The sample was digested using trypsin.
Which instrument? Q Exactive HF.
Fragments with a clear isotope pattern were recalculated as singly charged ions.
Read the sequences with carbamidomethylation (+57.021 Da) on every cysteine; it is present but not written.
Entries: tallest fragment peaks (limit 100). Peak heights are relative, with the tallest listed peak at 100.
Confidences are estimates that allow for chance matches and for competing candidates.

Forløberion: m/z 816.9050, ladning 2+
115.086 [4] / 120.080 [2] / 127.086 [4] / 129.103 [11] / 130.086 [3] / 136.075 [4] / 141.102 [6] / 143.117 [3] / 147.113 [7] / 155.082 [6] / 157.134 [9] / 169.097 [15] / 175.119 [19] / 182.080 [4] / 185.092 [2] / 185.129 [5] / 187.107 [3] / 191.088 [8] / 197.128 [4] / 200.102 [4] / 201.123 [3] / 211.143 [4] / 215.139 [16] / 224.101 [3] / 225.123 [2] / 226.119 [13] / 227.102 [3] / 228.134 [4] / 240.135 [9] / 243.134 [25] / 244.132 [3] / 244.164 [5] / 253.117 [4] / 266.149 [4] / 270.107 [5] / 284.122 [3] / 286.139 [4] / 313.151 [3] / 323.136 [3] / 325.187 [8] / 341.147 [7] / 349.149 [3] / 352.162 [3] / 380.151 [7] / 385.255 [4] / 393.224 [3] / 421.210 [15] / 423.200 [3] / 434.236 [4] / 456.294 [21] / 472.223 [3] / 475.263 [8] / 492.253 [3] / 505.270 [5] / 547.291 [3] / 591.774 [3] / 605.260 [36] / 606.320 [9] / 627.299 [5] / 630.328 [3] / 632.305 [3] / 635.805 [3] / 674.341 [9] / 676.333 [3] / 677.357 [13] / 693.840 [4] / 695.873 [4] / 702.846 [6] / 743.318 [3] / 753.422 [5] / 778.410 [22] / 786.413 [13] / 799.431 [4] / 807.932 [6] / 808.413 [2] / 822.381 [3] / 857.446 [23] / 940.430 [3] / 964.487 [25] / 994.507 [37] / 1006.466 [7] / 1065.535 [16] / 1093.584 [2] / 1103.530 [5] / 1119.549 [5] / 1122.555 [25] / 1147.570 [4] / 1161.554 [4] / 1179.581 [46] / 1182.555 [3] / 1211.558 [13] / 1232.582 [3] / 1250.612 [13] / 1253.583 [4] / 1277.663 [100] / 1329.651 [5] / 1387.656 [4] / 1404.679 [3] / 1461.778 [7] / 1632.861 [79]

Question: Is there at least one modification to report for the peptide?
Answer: No, there is none to report.

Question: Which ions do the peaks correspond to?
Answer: y1+ at 175.119 | y4+ at 434.236 | y5+ at 505.270 | y6+ at 606.320 | y7+ at 677.357 | y8+ at 778.410 | y9+ at 964.487 | y10+ at 1065.535 | y11+ at 1122.555 | y12+ at 1179.581 | y13+ at 1250.612 | y14++ at 674.341 | y15+ at 1404.679 | y15++ at 702.846 | b3+ at 286.139 | y12-H2O+ at 1161.554 | y14-H2O+ at 1329.651 | y15-NH3+ at 1387.656 | y15-H2O++ at 693.840 | a2+ at 201.123 | int(GPA) at 226.119 | int(ATA) at 244.132 | int(DGP) at 270.107 | int(DGPA) at 341.147

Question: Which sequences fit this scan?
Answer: IDGPAGGTWTATATGTR [99%]

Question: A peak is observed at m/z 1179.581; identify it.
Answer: That peak, m/z 1179.581, is y12+: the last 12 residues (GGTWTATATGTR), charge 1+.

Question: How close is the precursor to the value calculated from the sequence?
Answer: Using the theoretical m/z of 816.9025, one obtains an error of +3.1 ppm.